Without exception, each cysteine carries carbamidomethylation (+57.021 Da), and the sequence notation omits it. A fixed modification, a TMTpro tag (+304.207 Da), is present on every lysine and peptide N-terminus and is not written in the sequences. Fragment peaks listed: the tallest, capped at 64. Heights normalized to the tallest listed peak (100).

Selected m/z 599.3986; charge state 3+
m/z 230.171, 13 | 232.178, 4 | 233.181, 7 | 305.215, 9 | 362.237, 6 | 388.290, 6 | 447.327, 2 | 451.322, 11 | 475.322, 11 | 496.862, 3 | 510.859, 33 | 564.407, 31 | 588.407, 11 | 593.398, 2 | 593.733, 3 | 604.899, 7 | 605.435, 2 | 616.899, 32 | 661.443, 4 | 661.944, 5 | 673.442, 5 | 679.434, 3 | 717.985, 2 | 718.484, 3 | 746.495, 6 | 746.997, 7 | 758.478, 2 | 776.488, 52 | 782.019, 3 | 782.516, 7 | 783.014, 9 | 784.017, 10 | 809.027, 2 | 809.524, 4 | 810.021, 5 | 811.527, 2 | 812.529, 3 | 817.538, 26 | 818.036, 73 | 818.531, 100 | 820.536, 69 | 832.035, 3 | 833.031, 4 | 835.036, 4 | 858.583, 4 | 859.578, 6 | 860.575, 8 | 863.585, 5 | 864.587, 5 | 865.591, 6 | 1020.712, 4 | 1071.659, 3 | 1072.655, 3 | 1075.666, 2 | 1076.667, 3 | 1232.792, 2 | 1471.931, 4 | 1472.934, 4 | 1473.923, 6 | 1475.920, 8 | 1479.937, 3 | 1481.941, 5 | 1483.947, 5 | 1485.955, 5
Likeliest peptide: GLLKPDLK
P(correct): 99%
Elemental formula: C65[13C]21H149N13[15N]6O20; Monoisotopic mass: 1795.1753 Da; Precursor error: -0.7 ppm; Intensity explained: 34%; Backbone bonds with an ion: 7 of 7; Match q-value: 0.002; Source protein: Electrogenic sodium bicarbonate cotransporter 1 (Slc4a4, O88343); Position in protein: 194-201; Protein's organism: Mus musculus; Observed mass: 1795.174 Da; Peptide ends: one end was not made by the enzyme; Residues whose order the peaks leave open: none
Fragment annotation: 305.22 whole tag | 362.24 b1 | 447.33 a2 | 451.32 y1 | 475.32 b2 | 510.86 b4^2+ | 564.41 y2 | 588.41 b3 | 593.40 precursor-H2O^3+ | 593.73 precursor-H2O^3+ iso1 | 604.90 y5^2+ | 616.90 b6^2+ | 661.44 y6^2+ | 661.94 y6^2+ iso1 | 673.44 b7^2+ | 679.43 y3 | 717.99 y7^2+ | 718.48 y7^2+ iso1 | 758.48 y4-H2O | 776.49 y4 | 1020.71 b4 | 1232.79 b6

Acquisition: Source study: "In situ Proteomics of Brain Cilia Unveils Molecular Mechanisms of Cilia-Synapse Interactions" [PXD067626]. Origin (species): Mus musculus. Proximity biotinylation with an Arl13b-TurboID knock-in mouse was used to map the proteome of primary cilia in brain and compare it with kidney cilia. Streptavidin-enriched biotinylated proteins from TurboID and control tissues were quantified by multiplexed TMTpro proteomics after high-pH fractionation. Conditions of this sample: extract: streptavidin-enriched biotinylated proteins; fraction: fraction 10. Peptides were produced with trypsin as the protease. The method of fragmentation was HCD.